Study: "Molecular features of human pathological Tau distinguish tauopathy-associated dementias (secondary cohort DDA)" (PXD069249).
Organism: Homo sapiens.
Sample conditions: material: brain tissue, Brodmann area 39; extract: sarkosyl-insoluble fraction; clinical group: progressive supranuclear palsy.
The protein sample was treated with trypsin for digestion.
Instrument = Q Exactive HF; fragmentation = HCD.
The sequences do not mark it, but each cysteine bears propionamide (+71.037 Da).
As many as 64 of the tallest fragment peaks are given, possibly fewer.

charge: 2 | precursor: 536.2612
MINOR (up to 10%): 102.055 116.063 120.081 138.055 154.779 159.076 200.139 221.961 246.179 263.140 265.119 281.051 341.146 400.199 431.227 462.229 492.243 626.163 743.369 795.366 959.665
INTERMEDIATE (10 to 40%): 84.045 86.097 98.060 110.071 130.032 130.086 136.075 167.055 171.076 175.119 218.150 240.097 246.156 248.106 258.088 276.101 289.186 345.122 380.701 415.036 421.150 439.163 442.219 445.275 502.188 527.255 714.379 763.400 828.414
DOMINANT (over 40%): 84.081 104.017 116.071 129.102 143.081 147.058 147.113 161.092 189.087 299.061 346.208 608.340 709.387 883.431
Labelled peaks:
84.08 Imm-K-NH3
129.10 y1-H2O
130.09 y1-NH3
136.08 Imm-Y
143.08 internal AA
147.11 y1
161.09 a2
171.08 b2-H2O
189.09 b2
200.14 y2-H2O
218.15 y2
248.11 internal TC-CO
258.09 internal TC-H2O
263.14 internal YV
265.12 internal TY
276.10 internal TC
289.19 y3
345.12 b3-H2O
346.21 y4
421.15 internal CTY-H2O
439.16 internal CTY
442.22 y8++
445.28 y5
527.26 precursor-H2O++
608.34 y6
709.39 y7
883.43 y8
Peptide matches:
1. STCTYVGAAK | near certain
Mods: only the fixed ones | Formula: C45H74N12O16S | Theoretical neutral mass: 1070.5066 Da | Mass error: +1.1 ppm | Intensity explained: 59% | Backbone bonds with an ion: 8 of 9 | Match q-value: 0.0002 | Precursor neutral mass: 1070.508 Da | Residues the ladder does not order: S1-T2